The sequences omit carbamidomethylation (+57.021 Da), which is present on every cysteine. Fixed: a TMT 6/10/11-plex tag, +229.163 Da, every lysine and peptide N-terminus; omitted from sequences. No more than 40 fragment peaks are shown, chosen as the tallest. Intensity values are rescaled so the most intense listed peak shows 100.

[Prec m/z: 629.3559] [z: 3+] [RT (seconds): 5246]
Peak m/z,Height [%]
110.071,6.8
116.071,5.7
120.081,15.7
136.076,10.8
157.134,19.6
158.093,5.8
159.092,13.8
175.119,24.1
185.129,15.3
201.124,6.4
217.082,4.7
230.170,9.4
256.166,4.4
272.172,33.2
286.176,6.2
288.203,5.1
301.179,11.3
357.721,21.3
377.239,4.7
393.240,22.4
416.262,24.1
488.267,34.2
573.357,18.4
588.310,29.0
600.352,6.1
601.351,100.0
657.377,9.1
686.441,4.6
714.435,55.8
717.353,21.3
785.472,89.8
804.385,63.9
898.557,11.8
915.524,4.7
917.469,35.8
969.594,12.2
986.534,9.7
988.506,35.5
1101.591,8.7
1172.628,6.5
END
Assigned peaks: 601.351 [b4] | 785.472 [b6] | 804.385 [y7] | 714.435 [b5] | 917.469 [y8] | 988.506 [y9] | 488.267 [b3] | 588.310 [y5] | 416.262 [y3] | 175.119 [y1] | 717.353 [y6] | 157.134 [int IA-CO] | 573.357 [a4] | 185.129 [int IA] | 969.594 [b8] | 898.557 [b7] | 230.170 [whole tag] | 1101.591 [y10] | 1172.628 [y11] | 201.124 [int LS] | 158.093 [y1-NH3] | 288.203 [y2] | 217.082 [int SE] | 686.441 [a5] | 256.166 [int AIA]
Best match: SNGLIAIALSEGDQLR
Conf.: almost certain, 99%
Runners-up: n/a
Modifications: only the fixed ones
Formula: C78[13C]4H141N22[15N]O27
Calculated mass: 1885.0472 Da
Mass error: -0.7 ppm
Share of listed intensity explained: 78%
Cleavages seen: 12 of 15
From protein: DNA gyrase subunit A (gyrA, Q31RN3)
Residues: 637-652
Protein's organism: Synechococcus elongatus
Residues whose order the peaks leave open: S1-G3, G12-D13

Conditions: Biological source: Synechococcus elongatus PCC 7942 = FACHB-805. Sample details: strain: PCC 7942; time: dawn; extract: insoluble pellet fraction. enzyme=trypsin. The fragmentation method was HCD, and the measurements were made on Orbitrap Fusion Lumos.